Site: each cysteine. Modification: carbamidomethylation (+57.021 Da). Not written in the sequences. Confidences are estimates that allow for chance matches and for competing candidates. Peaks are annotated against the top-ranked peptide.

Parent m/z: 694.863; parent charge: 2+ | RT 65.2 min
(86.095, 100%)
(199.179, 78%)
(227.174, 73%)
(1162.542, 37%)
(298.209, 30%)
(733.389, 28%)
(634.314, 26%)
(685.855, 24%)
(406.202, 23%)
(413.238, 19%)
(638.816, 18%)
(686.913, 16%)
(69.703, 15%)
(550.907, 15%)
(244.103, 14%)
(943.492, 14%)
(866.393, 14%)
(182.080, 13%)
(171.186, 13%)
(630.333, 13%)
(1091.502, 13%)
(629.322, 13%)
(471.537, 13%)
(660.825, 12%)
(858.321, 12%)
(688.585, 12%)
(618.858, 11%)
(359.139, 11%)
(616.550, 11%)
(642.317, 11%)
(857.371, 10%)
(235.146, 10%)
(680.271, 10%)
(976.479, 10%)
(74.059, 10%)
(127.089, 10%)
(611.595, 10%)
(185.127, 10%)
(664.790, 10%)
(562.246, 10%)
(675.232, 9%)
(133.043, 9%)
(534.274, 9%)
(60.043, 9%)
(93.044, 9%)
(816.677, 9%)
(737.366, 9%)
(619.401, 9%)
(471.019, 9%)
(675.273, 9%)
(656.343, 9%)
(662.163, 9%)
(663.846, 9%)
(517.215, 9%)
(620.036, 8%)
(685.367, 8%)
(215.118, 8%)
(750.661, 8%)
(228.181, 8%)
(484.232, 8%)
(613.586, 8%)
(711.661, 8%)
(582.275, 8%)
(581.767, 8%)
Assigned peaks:
y4	406.202
y6	634.314
y7	733.389
y9	976.479
y10	1091.502
y11	1162.542
y11 2+	581.767
b2	227.174
b3	298.209
b4	413.238
b6	656.343
y12-H2O 2+	629.322
a2	199.179
p-H2O 2+	685.855
int(LA)	185.127
imm(S)	60.043
imm(L/I)	86.095
Interpretation: ILAN[Deamidated]GWVEVSSGR
ID confidence: almost certain
Alternatives: nothing close
Chemical formula: C61H97N17O20
Calculated monoisotopic mass: 1387.7096 Da
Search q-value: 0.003
Precursor neutral mass: 1387.711 Da

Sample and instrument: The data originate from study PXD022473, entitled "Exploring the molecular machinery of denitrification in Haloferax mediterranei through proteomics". Taxonomy: Haloferax mediterranei ATCC 33500. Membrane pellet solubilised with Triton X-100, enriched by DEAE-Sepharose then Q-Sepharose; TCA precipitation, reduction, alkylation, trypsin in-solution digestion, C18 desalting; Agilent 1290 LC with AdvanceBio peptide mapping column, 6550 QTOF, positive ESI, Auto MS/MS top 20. Sample details: strain: R-4 (ATCC 33500); material: membrane fraction (detergent micelles); genotype: wild type; treatment: anaerobic with 50 mM nitrate (denitrifying); time: 6 days anaerobic incubation; medium: 20% salt water with 0.5% yeast extract; extract: Triton X-100 solubilised membrane proteins; method: reversed-phase peptide LC, positive ESI QTOF, Auto MS/MS. Cleaved with trypsin. Note that fragmentation was by CID.